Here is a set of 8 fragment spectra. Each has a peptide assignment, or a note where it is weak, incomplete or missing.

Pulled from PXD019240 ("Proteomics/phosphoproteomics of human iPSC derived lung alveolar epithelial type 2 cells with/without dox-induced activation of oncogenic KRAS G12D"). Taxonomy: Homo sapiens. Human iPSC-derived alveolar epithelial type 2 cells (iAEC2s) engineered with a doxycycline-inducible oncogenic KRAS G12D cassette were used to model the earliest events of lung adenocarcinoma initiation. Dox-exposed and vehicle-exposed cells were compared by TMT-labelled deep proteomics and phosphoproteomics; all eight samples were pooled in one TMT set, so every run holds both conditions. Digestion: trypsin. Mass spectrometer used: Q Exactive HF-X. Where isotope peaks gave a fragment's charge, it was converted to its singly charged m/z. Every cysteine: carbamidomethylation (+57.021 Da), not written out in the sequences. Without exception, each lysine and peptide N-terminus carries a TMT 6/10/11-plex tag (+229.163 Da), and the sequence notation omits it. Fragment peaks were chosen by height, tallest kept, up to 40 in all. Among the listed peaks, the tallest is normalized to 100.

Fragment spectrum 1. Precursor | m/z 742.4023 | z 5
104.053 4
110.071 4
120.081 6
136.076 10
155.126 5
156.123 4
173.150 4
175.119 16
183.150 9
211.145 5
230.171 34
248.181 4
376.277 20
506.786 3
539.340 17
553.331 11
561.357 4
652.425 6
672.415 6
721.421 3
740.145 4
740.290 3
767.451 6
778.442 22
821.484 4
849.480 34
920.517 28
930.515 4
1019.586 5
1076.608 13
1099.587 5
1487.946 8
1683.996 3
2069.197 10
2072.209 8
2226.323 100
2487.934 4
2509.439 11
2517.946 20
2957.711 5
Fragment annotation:
* 376.277 = y1 +K
* 539.340 = y2 +Y
* 652.425 = y3 +L
* 767.451 = y4 +D
* 930.515 = y5 +Y
* 553.331 = b3 +HVS
* 721.421 = b5 +PA
* 778.442 = b6 +G
* 849.480 = b7 +A
* 920.517 = b8 +A
* 1019.586 = b9 +V
* 1076.608 = b10 +G
* 506.786 = y6-NH3++
* 821.484 = a7
* 104.053 = imm M
* 110.071 = imm H
* 136.076 = imm Y
* 230.171 = whole tag
Rank 1: HVSPAGAAVGIPLSEDEAKVCMVYDLYK isolated at M+1
Assignment confidence: 90%
Molecular formula: C158[13C]12H271N36[15N]3O48S2
Matched intensity: 48%
Cleavages seen: 12 of 27
Species: Homo sapiens
Order not shown by the fragments: H1-S3, P4-A5, I11-V23

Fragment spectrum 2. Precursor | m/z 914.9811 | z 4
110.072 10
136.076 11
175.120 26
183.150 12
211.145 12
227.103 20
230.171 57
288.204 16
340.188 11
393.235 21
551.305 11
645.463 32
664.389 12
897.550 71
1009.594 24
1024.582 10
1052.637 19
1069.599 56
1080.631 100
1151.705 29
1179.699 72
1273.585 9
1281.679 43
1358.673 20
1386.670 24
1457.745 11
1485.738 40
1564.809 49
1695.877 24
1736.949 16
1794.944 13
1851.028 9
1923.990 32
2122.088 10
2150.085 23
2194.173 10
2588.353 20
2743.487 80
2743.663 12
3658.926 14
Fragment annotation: no assignments
Rank 1: no peptide assigned

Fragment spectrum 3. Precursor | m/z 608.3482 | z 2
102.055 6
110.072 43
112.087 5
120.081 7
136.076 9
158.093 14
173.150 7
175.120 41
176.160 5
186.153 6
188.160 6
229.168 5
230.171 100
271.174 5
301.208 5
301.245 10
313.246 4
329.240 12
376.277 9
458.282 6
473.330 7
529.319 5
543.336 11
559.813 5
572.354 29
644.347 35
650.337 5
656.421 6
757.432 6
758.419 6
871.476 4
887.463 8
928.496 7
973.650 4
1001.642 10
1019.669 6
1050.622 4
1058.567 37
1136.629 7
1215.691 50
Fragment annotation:
* 175.120 = y1 +R
* 572.354 = y5
* 758.419 = y7 +AD
* 887.463 = y8 +E
* 329.240 = b1 +V
* 458.282 = b2 +E
* 529.319 = b3 +A
* 644.347 = b4 +D
* 757.432 = b5 +I
* 871.476 = b6 +N
* 928.496 = b7 +G
* 158.093 = y1-NH3
* 271.174 = y2-NH3
* 301.245 = a1
* 1215.691 = parent
* 102.055 = imm E
* 112.087 = imm R-NH3
* 230.171 = whole tag
Rank 1: VEADINGLR
Assignment confidence: 50%
Alternatives: VEADLNGLR (50%)

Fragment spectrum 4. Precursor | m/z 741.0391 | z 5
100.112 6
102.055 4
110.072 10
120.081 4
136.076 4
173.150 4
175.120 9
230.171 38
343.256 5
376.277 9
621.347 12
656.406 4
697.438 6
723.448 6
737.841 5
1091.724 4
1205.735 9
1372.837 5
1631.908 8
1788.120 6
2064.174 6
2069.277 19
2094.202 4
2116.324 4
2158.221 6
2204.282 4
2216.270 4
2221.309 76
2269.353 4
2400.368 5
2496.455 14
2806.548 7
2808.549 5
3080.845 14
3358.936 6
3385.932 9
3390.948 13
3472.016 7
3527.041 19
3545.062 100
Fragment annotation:
* 376.277 = y1 +K
* 1091.724 = y6
* 1372.837 = y9 +SGH
* 2069.277 = y13
* 2269.353 = y15 +AE
* 343.256 = b1 +I
* 621.347 = b3 +YD
* 1205.735 = b6 +LNK
* 1631.908 = b10
* 102.055 = imm E
* 110.072 = imm H
* 136.076 = imm Y
* 230.171 = whole tag
Rank 1: IYDLNKPEAEPKEISGHTSGIKK isolated at M+1
Assignment confidence: 90%
Molecular formula: C153[13C]20H284N35[15N]5O47
Matched intensity: 27%
Cleavages seen: 8 of 22
Species: Homo sapiens
Order not shown by the fragments: Y2-D3, L4-K6, P7-E8, A9-E10, P11-I14, S15-H17, T18-K22

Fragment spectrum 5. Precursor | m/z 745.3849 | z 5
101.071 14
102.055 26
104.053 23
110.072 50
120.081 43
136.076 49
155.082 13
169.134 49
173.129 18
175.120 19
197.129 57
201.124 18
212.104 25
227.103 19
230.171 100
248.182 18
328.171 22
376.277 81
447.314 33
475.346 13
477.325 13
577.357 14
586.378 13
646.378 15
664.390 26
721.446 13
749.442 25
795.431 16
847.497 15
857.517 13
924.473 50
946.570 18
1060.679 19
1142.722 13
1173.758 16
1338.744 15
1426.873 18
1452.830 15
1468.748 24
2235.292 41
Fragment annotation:
* 376.277 = y1 +K
* 447.314 = y2 +A
* 577.357 = b3 +SFI
* 664.390 = b4 +S
* 795.431 = b5 +M
* 924.473 = b6 +E
* 646.378 = b4-H2O
* 328.171 = PVM internal
* 102.055 = imm E
* 104.053 = imm M
* 110.072 = imm H
* 120.081 = imm F
* 230.171 = whole tag
Rank 1: SFISMEVPVMVVN[Deamidated]GKDDMHDVEDELAK
Assignment confidence: 60%

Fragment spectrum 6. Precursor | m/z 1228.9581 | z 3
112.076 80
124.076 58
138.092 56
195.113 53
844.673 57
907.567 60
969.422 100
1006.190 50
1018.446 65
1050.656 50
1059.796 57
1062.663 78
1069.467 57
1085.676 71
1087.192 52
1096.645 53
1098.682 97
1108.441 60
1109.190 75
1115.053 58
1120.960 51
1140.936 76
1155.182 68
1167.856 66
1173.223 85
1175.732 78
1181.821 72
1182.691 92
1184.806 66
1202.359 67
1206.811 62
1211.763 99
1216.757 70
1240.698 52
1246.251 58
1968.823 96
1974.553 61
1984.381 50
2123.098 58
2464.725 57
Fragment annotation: no assignments
Rank 1: EDEEESLN[Deamidated]EVGYDDIGGCRKQLAQIK isolated at M+1
Assignment confidence: 35%
Alternatives: EDEEESLNEVGYDDIGGCRKQ[Deamidated]LAQIK isolated at M+1 (10%); LAAFGFVRSSSVSSVSSTQSGDSAQPEQGRPATR isolated at M+1 (10%); EDEEESLNEVGYDDIGGCRKQLAQ[Deamidated]IK isolated at M+1 (10%)

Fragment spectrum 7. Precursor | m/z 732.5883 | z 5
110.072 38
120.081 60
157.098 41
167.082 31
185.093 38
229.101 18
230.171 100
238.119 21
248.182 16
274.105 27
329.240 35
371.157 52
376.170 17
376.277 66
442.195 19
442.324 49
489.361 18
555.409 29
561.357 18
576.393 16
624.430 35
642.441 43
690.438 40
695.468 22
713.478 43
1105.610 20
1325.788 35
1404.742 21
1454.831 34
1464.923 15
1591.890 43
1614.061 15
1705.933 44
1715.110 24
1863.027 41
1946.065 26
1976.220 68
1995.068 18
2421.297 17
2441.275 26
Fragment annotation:
* 376.277 = y1 +K
* 489.361 = y2 +L
* 576.393 = y3 +S
* 690.438 = y4 +N
* 1325.788 = y7 +KYD
* 1454.831 = y8 +E
* 1591.890 = y9 +H
* 1705.933 = y10 +N
* 329.240 = b1 +V
* 442.324 = b2 +I
* 555.409 = b3 +I
* 642.441 = b4 +S
* 713.478 = b5 +A
* 1105.610 = b9
* 1404.742 = b12 +APM
* 624.430 = b4-H2O
* 695.468 = b5-H2O
* 157.098 = GV internal
* 167.082 = PS-H2O internal
* 185.093 = PS internal
* 229.101 = PM internal
* 376.170 = PMF internal
* 110.072 = imm H
* 120.081 = imm F
* 230.171 = whole tag
Rank 1: VIISAPSADAPMFVM[Oxidation]GVNHEKYDNSLK, carrying a sodium ion in place of a proton (+21.982 Da) at an undetermined site
Assignment confidence: 75%
Alternatives: VIISAPSADAPM[Oxidation]FVMGVNHEKYDNSLK, carrying a sodium ion in place of a proton (+21.982 Da) at an undetermined site (15%)
Species: Homo sapiens

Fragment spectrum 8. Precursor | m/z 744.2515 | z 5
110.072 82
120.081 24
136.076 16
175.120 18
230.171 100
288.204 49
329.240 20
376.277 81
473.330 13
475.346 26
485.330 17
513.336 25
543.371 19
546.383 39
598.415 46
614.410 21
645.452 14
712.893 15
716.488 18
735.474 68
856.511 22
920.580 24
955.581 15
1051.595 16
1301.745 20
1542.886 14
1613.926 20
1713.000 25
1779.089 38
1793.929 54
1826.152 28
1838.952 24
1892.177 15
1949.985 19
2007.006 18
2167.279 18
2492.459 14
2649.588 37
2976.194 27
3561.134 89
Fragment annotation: no assignments
Rank 1: not identified